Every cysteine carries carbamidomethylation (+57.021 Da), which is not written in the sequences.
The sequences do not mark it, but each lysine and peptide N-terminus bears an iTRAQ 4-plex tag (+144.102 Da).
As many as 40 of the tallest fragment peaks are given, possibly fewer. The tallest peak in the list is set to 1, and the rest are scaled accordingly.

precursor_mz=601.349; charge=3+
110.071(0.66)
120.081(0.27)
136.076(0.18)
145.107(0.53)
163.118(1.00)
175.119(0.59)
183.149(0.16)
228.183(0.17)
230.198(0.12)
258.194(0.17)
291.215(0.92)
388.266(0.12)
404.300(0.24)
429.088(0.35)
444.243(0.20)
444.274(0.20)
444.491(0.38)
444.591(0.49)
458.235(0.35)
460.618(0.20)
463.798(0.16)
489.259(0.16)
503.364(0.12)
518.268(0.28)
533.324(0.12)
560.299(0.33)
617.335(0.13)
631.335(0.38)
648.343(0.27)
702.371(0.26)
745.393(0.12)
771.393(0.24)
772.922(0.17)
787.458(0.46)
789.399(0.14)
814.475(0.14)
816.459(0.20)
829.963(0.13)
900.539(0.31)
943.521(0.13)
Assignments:
175.12  y1
230.20  a1
258.19  b1
458.24  y4
489.26  b3
560.30  b4
631.34  b5
702.37  b6
771.39  b7-H2O
772.92  y14++
787.46  y6
789.40  b7
900.54  y7
Candidates, best first:
  LCAAAASILGKPADR | 90%
Monoisotopic mass: 1801.0124 Da
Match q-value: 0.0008
Observed mass: 1801.025 Da

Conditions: The specimen is from Homo sapiens. Sample details: strain: HCT116; material: cells; health: colorectal cancer; itraq mix: metastatic clone (116, 117) vs non-metastatic parent clone (114, 115). Enzyme: trypsin. The instrument used was LTQ Orbitrap Velos.